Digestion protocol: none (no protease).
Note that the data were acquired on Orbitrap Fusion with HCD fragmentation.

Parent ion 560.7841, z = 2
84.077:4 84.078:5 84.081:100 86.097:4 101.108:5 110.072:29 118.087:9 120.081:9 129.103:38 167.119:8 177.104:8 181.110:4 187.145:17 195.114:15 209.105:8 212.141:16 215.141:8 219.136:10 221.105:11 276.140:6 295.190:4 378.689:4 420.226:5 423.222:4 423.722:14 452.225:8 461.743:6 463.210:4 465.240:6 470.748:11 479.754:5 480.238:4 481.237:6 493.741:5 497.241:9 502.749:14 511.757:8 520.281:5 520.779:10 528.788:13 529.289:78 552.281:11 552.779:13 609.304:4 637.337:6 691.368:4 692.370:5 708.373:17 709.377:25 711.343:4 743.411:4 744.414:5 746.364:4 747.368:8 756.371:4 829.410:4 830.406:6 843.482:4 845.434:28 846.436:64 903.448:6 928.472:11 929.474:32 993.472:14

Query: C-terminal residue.
That is valine (V).

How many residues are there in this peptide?
9 residues.

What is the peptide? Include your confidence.
1. KM[Oxidation]HARDFTV, 99%

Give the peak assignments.
imm K-NH3 = 84.081, imm H = 110.072, y7 = 845.434, y6 = 708.373, b2-CH4SO = 212.141, p-CH4SO^2 = 528.788, y8-CH4SO = 928.472, y2 = 219.136, y1 = 118.087, imm F = 120.081, y5 = 637.337, y4 = 481.237, b2 = 276.140, a1 = 101.108, y7^2 = 423.222, b6-CH4SO = 691.368

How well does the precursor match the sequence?
Compared with the calculated m/z (560.7820), the error amounts to +3.7 ppm.

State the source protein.
Eukaryotic initiation factor 4A-I (EIF4A1, P60842), residues 291 to 299; number of other genes with the same peptide: 1.

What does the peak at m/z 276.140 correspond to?
The ion b2 accounts for m/z 276.140: the first 2 residues (KM), charge 1+.

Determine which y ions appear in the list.
y1, y2, y4, y5, y6 and y7.